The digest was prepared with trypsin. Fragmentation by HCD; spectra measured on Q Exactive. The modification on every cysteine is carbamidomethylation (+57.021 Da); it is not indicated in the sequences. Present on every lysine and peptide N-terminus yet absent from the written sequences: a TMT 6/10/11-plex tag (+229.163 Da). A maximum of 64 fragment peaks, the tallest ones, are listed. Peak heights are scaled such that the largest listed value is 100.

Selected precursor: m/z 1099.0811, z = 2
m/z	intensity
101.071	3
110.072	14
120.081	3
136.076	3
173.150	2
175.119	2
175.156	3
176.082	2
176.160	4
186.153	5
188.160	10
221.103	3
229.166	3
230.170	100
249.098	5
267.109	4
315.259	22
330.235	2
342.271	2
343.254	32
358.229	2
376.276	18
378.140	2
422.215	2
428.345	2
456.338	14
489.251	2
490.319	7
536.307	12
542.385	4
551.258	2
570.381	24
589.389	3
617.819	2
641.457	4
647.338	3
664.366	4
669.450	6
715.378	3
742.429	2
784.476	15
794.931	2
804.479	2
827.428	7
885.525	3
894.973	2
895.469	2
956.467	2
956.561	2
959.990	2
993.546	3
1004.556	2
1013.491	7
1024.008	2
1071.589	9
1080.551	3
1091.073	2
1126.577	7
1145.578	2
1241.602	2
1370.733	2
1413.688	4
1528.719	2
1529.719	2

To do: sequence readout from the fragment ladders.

The precursor sits at m/z 1099.0811 with charge 2+, so the neutral mass is 2196.148 Da.

From a start of water plus a proton (19.018), the y ions read from the C-terminal end:
y1 376.276: +357.258 = K(+229.16)
y2 536.307: +160.031 = C(+57.02)
y3 664.366: +128.059 = Q
y4 827.428: +163.062 = Y
y5 956.467: +129.039 = E
y6 1013.491: +57.024 = G
y7 1126.577: +113.086 = L/I
y8 1241.602: +115.025 = D
y10 1413.688: +172.086 = a mass that would fit A + T
y11 1528.719: +115.031 = D
Subtracting the last y ion from MH+: 668.44 = unidentified residues

b ions, from the N-terminus, starting at a proton (1.007):
b1 343.254: +342.247 = L/I with the terminal +229.16
b2 456.338: +113.084 = L/I
b3 570.381: +114.043 = N
b4 669.450: +99.069 = V
b5 784.476: +115.026 = D
b6 885.525: +101.049 = T
b7 956.561: +71.036 = A
b8 1071.589: +115.028 = D
b? 1370.733: +299.144 = a mass that would fit L/I + W

Match = ILNVDTADIGEYQCK, mass (calc.) = 2196.150 Da. Note that the steps do not separate L from I.

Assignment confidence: 0.99
Fragment annotation:
m/z 101.071: imm(Q)
m/z 136.076: imm(Y)
m/z 230.170: tag ion
m/z 315.259: a1
m/z 343.254: b1
m/z 376.276: y1
m/z 428.345: a2
m/z 456.338: b2
m/z 536.307: y2
m/z 542.385: a3
m/z 570.381: b3
m/z 641.457: a4
m/z 647.338: y3-NH3
m/z 664.366: y3
m/z 669.450: b4
m/z 784.476: b5
m/z 827.428: y4
m/z 885.525: b6
m/z 956.467: y5
m/z 956.561: b7
m/z 1013.491: y6
m/z 1071.589: b8
m/z 1126.577: y7
m/z 1241.602: y8
m/z 1370.733: b11
m/z 1413.688: y10
m/z 1528.719: y11
m/z 1529.719: y11 M+1